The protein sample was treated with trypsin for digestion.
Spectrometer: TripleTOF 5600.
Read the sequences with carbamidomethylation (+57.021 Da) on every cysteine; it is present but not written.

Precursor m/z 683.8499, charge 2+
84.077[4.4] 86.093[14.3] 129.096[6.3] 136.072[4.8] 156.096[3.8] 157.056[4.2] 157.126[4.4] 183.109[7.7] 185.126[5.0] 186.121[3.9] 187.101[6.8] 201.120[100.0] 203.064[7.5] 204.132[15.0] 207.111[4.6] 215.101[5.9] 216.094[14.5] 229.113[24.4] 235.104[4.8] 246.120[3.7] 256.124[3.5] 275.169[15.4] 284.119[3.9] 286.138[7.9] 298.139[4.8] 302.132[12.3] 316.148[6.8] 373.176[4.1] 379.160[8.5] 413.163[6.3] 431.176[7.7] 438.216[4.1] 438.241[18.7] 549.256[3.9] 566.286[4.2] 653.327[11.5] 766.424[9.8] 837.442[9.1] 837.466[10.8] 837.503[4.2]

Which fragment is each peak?
204.132 (y2 +GK) | 275.169 (y3 +A) | 438.241 (y4 +Y) | 566.286 (y5 +Q) | 653.327 (y6 +S) | 766.424 (y7 +L) | 837.442 (y8 +A) | 229.113 (b2 +DL) | 316.148 (b3 +S) | 431.176 (b4 +D) | 186.121 (y2-H2O) | 549.256 (y5-NH3) | 298.139 (b3-H2O) | 413.163 (b4-H2O) | 201.120 (a2) | 185.126 (internal AL) | 203.064 (internal SD) | 207.111 (internal YA-CO) | 215.101 (internal DV) | 235.104 (internal YA) | 286.138 (internal DVA) | 302.132 (internal SDV) | 379.160 (internal SQY)

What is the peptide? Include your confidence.
DLSDVALSQYAGK (near certain)

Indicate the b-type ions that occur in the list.
b2, b3 and b4.

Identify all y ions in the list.
y2, y3, y4, y5, y6, y7 and y8.